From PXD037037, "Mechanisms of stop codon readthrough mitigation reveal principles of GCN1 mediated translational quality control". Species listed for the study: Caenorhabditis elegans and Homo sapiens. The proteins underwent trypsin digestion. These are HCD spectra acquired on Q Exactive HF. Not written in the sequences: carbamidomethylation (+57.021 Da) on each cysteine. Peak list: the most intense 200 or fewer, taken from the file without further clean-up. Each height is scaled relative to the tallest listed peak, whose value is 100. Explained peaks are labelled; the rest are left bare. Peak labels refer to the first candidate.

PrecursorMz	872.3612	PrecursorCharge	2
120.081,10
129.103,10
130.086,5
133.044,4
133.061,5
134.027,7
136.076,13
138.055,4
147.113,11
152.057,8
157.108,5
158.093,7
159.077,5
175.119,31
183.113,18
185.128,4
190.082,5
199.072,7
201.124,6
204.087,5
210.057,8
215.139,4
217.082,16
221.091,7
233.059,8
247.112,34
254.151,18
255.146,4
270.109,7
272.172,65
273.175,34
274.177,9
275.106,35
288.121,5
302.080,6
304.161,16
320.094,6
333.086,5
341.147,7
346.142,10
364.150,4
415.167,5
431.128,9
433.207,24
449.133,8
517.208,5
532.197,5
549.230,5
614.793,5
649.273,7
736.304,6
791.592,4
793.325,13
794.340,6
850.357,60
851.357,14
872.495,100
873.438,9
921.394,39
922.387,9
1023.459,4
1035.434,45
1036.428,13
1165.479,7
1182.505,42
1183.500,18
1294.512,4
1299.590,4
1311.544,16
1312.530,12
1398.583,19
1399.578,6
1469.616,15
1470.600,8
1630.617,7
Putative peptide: unidentified
Precursor neutral mass: 1742.708 Da